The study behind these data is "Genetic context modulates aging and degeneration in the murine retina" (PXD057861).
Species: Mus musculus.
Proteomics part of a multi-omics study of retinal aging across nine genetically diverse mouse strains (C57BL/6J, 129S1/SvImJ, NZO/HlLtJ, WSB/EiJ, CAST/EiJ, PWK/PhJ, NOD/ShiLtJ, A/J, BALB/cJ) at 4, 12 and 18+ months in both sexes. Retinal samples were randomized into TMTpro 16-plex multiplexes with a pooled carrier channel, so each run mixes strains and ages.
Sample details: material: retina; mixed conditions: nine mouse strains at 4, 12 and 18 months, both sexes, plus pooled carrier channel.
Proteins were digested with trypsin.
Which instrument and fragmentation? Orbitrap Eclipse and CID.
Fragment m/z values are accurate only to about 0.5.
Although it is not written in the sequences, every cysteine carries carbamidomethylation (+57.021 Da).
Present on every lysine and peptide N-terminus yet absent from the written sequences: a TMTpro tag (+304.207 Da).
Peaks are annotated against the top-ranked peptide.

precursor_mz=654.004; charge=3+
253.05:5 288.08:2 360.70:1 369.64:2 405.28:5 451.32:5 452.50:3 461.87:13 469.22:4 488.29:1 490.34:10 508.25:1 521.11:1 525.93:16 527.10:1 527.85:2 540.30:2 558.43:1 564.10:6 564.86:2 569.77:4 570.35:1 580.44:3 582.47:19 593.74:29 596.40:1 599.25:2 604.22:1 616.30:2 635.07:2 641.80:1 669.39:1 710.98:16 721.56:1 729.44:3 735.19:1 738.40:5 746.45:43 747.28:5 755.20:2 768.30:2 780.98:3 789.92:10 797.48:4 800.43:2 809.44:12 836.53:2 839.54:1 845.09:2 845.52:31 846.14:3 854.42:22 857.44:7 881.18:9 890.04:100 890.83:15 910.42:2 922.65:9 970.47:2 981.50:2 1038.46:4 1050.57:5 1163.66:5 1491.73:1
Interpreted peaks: 253.05: y2+ +AY, 469.22: y4+ +SE, 797.48: y7+ +QEA, 910.42: y8+ +L, 1038.46: y10+ +GA, 580.44: b2+ +FQ, 738.40: b4+ +SA, 809.44: b5+ +A, 405.28: b5++, 922.65: b6+ +I, 461.87: b6++, 490.34: b7++ +G, 1050.57: b8+ +A, 525.93: b8++, 1163.66: b9+ +L, 582.47: b9++, 710.98: b11++ +QE, 746.45: b12++ +A, 789.92: b13++ +S, 854.42: b14++ +E, 890.04: b15++ +A, 451.32: y4-H2O+, 780.98: b13-H2O++, 845.52: b14-H2O++, 881.18: b15-H2O++
Top candidate: FQSAAIGALQEASEAY
Chance of being right: 90%
Chemical formula: C81[13C]7H135N19[15N]2O29 | Calculated mass: 1958.9910 Da | Precursor neutral mass: 1958.990 Da | Order taken from the database: F1-Q2, S3-A4, Q10-E11